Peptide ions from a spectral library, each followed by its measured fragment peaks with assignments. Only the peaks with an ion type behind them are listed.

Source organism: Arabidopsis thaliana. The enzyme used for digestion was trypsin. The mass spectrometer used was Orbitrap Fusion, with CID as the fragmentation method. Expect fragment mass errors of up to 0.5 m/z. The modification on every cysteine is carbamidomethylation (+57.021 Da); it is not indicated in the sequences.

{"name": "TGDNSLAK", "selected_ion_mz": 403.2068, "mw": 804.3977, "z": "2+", "MZ": [147.1,159.1,218.1,256.1,274.1,331.1,388.2,394.3,418.3,532.2,571.2,647.3,648.3,659.3,704.3], "I": [0.089,0.239,0.080,0.058,0.105,0.061,0.081,1.000,0.072,0.196,0.054,0.631,0.129,0.149,0.250], "ion": ["y1","b2","y2","b3-H2O","b3","y3","b4","parent-H2O^2","y4","y5","b6-NH3","y6","y6 iso1","b7","y7"]}
Posterior probability: 99%

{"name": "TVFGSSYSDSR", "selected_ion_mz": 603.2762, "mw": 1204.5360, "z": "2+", "MZ": [201.2,262.1,359.1,503.3,594.3,627.4,714.2,811.4,858.3,859.3,1005.5], "I": [0.127,0.048,0.116,1.000,0.787,0.051,0.117,0.063,0.182,0.043,0.723], "ion": ["b2","y2","y3-H2O","y9^2","parent-H2O^2","y5","y6","b8-H2O","y8","y8 iso1","y9"]}
Posterior probability: 99%

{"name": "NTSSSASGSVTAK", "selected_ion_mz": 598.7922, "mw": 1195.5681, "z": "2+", "MZ": [216.1,400.1,459.1,530.1,562.2,589.9,635.2,649.3,807.4,808.5,878.4,981.5,982.5,1050.5], "I": [0.054,0.211,0.039,0.041,0.178,1.000,0.075,0.144,0.102,0.047,0.043,0.236,0.105,0.068], "ion": ["b2","y4-H2O","b5-H2O","b6-H2O","y6","parent-H2O^2","b7","y7","y9","y9 iso1","b10","y11","y11 iso1","b12"]}
Posterior probability: 99%

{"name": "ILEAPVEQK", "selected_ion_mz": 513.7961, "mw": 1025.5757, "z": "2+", "MZ": [199.3,227.1,356.2,503.3,504.7,600.4,601.2,623.3,671.3,800.4,801.4], "I": [0.164,0.353,0.091,0.125,0.325,0.261,0.064,0.037,0.213,1.000,0.299], "ion": ["a2","b2","b3","y4","parent-H2O^2","y5","y5 iso1","b6","y6","y7","y7 iso1"]}
Posterior probability: 99%